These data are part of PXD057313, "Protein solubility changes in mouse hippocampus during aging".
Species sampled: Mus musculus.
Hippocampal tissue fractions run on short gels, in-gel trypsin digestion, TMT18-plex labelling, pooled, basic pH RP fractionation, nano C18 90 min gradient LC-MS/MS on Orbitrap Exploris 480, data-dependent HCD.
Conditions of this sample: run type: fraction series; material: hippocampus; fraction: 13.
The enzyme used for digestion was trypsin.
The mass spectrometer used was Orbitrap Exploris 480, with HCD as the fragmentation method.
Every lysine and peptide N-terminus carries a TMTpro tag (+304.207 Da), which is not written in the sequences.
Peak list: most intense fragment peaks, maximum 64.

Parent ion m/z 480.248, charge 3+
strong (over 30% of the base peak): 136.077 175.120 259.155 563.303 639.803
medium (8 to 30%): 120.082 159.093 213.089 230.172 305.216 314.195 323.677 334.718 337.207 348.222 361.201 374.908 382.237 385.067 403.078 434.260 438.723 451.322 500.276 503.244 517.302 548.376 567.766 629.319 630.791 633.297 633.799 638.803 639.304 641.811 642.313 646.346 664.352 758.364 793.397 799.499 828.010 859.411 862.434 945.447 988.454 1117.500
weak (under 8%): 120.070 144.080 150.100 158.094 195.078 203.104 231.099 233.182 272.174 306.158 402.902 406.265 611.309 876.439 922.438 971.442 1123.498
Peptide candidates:
- EETEEWRR, 98%
Mods: only the fixed ones; Molecular formula: C55[13C]7H96N16[15N]2O21; Calculated monoisotopic mass: 1437.7173 Da; Protein's organism: Mus musculus; Measured neutral mass: 1437.722 Da; Order not fixed by the main ion series: W6-R7
Identified fragments:
175.120 → y1
517.302 → y3
259.155 → y3++
646.346 → y4
323.677 → y4++
876.439 → y6
438.723 → y6++
503.244 → y7++
434.260 → b1
563.303 → b2
664.352 → b3
793.397 → b4
922.438 → b5
158.094 → y1-NH3
314.195 → y2-NH3
500.276 → y3-NH3
629.319 → y4-NH3
758.364 → y5-NH3
859.411 → y6-NH3
988.454 → y7-NH3
406.265 → a1
203.104 → ET-CO internal
213.089 → ET-H2O internal
231.099 → ET internal
159.093 → imm. W
305.216 → whole tag